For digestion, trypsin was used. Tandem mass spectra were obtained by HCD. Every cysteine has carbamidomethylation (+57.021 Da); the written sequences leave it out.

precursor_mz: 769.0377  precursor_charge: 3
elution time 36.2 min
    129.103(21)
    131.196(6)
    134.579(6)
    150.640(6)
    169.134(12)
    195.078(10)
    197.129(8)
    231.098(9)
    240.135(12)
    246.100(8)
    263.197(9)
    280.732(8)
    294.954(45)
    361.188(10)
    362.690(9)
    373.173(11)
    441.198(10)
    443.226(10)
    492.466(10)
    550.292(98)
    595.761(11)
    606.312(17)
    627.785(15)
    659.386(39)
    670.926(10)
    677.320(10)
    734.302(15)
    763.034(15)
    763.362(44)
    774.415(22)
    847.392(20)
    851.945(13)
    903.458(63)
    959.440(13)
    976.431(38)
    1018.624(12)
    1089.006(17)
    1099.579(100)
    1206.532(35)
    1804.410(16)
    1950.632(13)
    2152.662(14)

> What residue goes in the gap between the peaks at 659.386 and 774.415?
It works out to 115.029, which fits aspartate (D) (residue mass 115.027).

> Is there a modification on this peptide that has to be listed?
No, none.

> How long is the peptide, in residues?
The peptide has 20 residues.

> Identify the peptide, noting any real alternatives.
KEDTEMLETEPVEDGKLGER
P(correct): 99%
Other contenders: none found

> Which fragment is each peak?
361.188 [y3], 659.386 [y6], 774.415 [y7], 903.458 [y8], 1099.579 [y10], 550.292 [y10^2+], 1089.006 [y19^2+], 373.173 [b3], 734.302 [b6], 847.392 [b7], 976.431 [b8], 1206.532 [b10], 443.226 [y8-H2O^2+], 240.135 [b2-H2O], 763.034 [parent-H2O^3+], 763.362 [parent-NH3^3+], 169.134 [internal PV-CO], 197.129 [internal PV], 231.098 [internal TE], 441.198 [internal PVED]

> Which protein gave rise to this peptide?
Mitogen-activated protein kinase 6 (MAPK6, Q16659), residues 636 to 655.

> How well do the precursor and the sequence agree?
Taking 769.0337 as the calculated m/z, the error equals +5.3 ppm.